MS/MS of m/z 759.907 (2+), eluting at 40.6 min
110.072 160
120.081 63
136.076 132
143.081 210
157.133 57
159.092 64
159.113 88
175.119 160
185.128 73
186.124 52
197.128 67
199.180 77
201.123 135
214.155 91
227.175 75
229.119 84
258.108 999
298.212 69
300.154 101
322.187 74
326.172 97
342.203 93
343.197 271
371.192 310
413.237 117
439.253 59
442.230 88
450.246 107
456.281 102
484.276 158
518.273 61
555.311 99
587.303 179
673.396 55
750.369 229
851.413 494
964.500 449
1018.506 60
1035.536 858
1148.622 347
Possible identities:
1) AADLLALTYHQFR (confident, 99%)
PTMs: none
Formula: C70H107N19O19
Intensity explained: 91%
Labelled peaks:
* 110.07 = immonium H
* 120.08 = immonium F
* 136.08 = immonium Y
* 143.08 = b2
* 157.13 = int. LA-CO
* 175.12 = y1
* 185.13 = int. LA
* 199.18 = int. LL-CO
* 201.12 = int. DL-CO
* 227.18 = int. LL
* 229.12 = int. DL
* 258.11 = b3
* 298.21 = int. LLA
* 300.15 = int. ADL
* 322.19 = y2
* 342.20 = int. DLL
* 343.20 = a4
* 371.19 = b4
* 413.24 = int. ADLL
* 450.25 = y3
* 456.28 = a5
* 484.28 = b5
* 518.27 = y8^2
* 555.31 = b6
* 587.30 = y4
* 750.37 = y5
* 851.41 = y6
* 964.50 = y7
* 1018.51 = y8-NH3
* 1035.54 = y8
* 1148.62 = y9

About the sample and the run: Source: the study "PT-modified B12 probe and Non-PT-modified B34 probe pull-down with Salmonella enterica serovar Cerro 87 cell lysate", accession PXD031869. Taxon: Salmonella enterica subsp. enterica serovar Cerro. Pull-down of proteins from Salmonella enterica serovar Cerro 87 lysate using biotinylated DNA probes with or without phosphorothioate (PT) modification. The design compares proteins bound to the PT-modified probe (B12) with those bound to the non-PT probe (B34), which has the same sequence. Streptavidin bead pull-down with biotinylated DNA probes, SDS-PAGE, in-gel trypsin digestion, Strata X desalting, nano-LC C18 (44 min gradient), Q Exactive HCD MS/MS, Mascot search. Proteolytic enzyme: trypsin. MS instrument: Q Exactive.